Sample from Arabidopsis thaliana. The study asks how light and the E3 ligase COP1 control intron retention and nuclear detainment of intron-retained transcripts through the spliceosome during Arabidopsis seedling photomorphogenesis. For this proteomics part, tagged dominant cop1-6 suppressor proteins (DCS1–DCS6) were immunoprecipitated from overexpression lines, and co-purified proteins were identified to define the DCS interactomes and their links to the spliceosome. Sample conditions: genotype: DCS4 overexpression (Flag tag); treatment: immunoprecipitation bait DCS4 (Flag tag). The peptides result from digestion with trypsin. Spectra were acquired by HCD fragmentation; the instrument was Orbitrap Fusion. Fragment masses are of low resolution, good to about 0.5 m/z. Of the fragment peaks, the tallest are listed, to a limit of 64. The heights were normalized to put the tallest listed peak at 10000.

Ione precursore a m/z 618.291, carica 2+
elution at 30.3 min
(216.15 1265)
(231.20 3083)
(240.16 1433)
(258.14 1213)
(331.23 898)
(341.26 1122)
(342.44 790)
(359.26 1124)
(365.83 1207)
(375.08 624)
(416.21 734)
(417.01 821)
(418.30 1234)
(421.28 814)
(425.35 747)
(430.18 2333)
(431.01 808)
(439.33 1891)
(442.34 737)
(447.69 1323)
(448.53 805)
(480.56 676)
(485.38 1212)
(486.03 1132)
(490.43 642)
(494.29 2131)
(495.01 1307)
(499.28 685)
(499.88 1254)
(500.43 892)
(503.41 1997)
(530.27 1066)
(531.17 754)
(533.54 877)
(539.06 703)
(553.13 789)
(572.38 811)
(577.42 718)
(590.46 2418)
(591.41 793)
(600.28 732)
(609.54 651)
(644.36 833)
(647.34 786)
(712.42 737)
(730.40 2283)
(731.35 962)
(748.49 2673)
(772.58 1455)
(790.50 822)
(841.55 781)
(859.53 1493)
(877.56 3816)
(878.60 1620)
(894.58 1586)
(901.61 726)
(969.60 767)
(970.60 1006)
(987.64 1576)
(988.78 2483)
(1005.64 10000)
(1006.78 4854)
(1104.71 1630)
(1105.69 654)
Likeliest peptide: SKDSGDGTEQVL (prob. 99%)
Modified residues: none
Chemical formula: C49H82N14O23
Monoisotopic mass: 1234.5677 Da
Cleavages seen: 9 of 11
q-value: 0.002
Measured neutral mass: 1234.567 Da
Specificity: one end was not made by the enzyme
Order not shown by the fragments: S1-K2, G5-D6
Fragment assignments:
- 216.15: b2
- 231.20: y2
- 331.23: b3
- 359.26: y3
- 418.30: b4
- 572.38: b6-H2O or y5-NH3
- 590.46: b6
- 591.41: b6 13C
- 609.54: prec-H2O^2
- 647.34: b7
- 730.40: b8-H2O
- 731.35: b8-H2O 13C
- 748.49: b8
- 859.53: b9-H2O
- 877.56: b9
- 878.60: b9 13C
- 987.64: b10-H2O
- 1005.64: b10
- 1006.78: b10 13C
- 1104.71: b11
- 1105.69: b11 13C